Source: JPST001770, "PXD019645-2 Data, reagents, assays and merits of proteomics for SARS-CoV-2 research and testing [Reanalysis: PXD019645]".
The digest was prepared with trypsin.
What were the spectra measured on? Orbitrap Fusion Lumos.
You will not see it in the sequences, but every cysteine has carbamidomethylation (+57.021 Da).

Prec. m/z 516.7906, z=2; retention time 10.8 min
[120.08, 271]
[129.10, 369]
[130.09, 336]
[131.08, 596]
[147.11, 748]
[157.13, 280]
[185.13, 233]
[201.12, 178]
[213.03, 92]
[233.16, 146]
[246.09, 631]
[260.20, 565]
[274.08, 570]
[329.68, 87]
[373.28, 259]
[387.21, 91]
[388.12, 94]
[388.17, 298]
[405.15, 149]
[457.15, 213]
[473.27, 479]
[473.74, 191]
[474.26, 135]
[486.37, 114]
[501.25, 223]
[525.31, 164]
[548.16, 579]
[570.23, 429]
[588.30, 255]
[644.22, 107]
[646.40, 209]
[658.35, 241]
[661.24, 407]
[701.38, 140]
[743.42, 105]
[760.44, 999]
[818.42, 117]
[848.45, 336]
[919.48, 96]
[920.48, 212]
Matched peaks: y1 = 147.11, y5 = 473.27, y1-H2O = 129.10, y1-NH3 = 130.09, y8 = 848.45, a2 = 157.13, imm. F = 120.08, y6 = 588.30, b2 = 185.13, y7 = 701.38, y9 = 919.48
Peptide: LAFIDPATGK (0.99)
Intensity explained: 30%
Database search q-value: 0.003
Observed mass: 1031.567 Da
Order taken from the database: P6-G9